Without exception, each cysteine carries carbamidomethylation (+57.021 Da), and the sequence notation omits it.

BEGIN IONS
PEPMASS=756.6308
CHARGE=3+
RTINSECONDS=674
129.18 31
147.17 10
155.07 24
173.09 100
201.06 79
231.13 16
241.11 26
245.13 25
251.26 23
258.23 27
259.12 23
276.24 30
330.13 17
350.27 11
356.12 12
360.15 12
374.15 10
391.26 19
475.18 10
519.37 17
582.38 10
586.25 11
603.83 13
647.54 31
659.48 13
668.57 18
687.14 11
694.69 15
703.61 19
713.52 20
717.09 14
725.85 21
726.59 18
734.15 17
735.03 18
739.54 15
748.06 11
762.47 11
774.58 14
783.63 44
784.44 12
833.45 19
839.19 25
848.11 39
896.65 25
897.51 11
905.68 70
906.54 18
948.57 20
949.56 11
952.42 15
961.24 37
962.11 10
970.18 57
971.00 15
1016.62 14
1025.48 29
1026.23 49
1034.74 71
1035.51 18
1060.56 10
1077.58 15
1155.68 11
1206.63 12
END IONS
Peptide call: AEEEDEDDEEEDADKKDEK 99%
Mods: none; Elemental formula: C88H134N22O48; Monoisotopic mass: 2266.8721 Da; Precursor error: -0.7 ppm; Share of listed intensity explained: 57%; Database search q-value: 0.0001; Species: Exaiptasia diaphana
Annotated peaks: 129.18 = y1-H2O+, 147.17 = y1+, 173.09 = a2+, 201.06 = b2+, 258.23 = y2-H2O+, 276.24 = y2+, 330.13 = b3+, 360.15 = y9+++, 391.26 = y3+, 519.37 = y4+, 603.83 = y10++, 647.54 = y5+, 668.57 = y11++, 725.85 = y12++, 762.47 = y6+, 774.58 = y13-H2O++, 783.63 = y13++, 833.45 = y7+, 848.11 = y14++, 905.68 = y15++, 948.57 = y8+, 949.56 = y8+ M+1, 970.18 = y16++, 1025.48 = y17-H2O++, 1034.74 = y17++, 1060.56 = y9-NH3+, 1077.58 = y9+, 1206.63 = y10+

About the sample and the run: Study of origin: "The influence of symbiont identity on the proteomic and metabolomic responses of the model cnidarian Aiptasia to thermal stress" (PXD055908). Derived from Exaiptasia diaphana. The sample: material: host tissue fraction (symbionts removed). The peptides result from digestion with trypsin. Acquisition: HCD on Orbitrap Fusion Lumos. MS2 resolution: low (0.5 m/z tolerance).